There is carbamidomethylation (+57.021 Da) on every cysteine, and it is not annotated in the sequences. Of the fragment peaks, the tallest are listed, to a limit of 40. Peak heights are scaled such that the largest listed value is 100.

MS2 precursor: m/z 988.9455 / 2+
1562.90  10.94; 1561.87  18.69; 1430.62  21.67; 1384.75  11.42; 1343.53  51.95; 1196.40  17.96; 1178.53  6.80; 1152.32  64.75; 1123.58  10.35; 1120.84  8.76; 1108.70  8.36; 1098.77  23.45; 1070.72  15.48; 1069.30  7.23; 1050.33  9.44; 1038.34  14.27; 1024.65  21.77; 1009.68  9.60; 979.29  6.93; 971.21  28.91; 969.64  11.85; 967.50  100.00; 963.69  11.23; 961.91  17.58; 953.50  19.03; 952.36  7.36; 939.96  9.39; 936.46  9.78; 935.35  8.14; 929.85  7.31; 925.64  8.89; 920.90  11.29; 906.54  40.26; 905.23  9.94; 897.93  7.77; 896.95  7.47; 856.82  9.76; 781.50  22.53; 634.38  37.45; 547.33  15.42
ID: LNDSYSCLGWFSPGQVF [fairly high, 90%]
Modifications: only the fixed ones | Calculated mass: 1975.8774 Da | Precursor error: -0.5 ppm | Share of listed intensity explained: 46% | Peptide ends: one end was not made by the enzyme
Fragment matches: y5 (547.33) | y6 (634.38) | y7 (781.50) | y8 (967.50) | y9 (1024.65) | y12 (1384.75) | b8 (953.50) | b10 (1196.40) | b11 (1343.53) | b12 (1430.62) | b8-H2O (935.35) | b8-NH3 (936.46) | b10-H2O (1178.53)

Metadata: Source organism: Mus musculus. Conditions of this sample: run type: fraction series; material: brain; extract: whole proteome, in-gel tryptic digest; fraction: 3. Protease for the digest: trypsin. Instrument used: LTQ Orbitrap. Fragmentation used: CID. MS2 resolution: low (0.5 m/z tolerance).